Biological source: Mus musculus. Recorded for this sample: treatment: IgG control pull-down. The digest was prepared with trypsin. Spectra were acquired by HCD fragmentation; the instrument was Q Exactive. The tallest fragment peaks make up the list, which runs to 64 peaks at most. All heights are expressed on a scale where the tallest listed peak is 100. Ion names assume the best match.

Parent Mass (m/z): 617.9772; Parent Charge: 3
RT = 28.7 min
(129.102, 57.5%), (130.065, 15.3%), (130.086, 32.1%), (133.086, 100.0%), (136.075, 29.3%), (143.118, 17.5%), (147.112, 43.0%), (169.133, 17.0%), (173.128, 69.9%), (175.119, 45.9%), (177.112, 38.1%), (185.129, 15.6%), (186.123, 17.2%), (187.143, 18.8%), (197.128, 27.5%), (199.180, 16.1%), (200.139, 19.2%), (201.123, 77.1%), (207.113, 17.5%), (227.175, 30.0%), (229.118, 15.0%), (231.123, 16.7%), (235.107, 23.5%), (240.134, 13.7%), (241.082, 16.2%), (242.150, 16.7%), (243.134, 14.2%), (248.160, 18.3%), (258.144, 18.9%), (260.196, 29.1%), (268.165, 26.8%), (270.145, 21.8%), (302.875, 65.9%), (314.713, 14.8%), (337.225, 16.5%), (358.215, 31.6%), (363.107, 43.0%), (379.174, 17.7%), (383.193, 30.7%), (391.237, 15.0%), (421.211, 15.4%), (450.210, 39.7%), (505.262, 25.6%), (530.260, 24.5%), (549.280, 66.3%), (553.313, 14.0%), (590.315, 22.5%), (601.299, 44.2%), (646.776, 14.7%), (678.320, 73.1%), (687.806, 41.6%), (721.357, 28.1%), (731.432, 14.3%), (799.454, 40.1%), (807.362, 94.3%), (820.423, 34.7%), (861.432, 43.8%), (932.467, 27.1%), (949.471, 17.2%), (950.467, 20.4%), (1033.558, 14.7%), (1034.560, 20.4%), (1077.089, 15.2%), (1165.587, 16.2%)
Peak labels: 147.112 = y1; 248.160 = y2; 505.262 = y4; 861.432 = y7; 932.467 = y8; 379.174 = b3; 450.210 = b4; 549.280 = b5; 678.320 = b6; 807.362 = b7; 129.102 = y1-H2O; 130.086 = y1-NH3
Top hit: [Delta:H(2)C(2)]-HSQAVEELADQLEQTK
Estimated probability: 85%
Modifications: an acetaldehyde adduct on the N-terminus
Error: +4.7 ppm
Intensity explained: 28%
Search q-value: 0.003
Species: Mus musculus
Precursor neutral mass: 1850.910 Da
Order taken from the database: H1-Q3, D10-L12, E13-Q14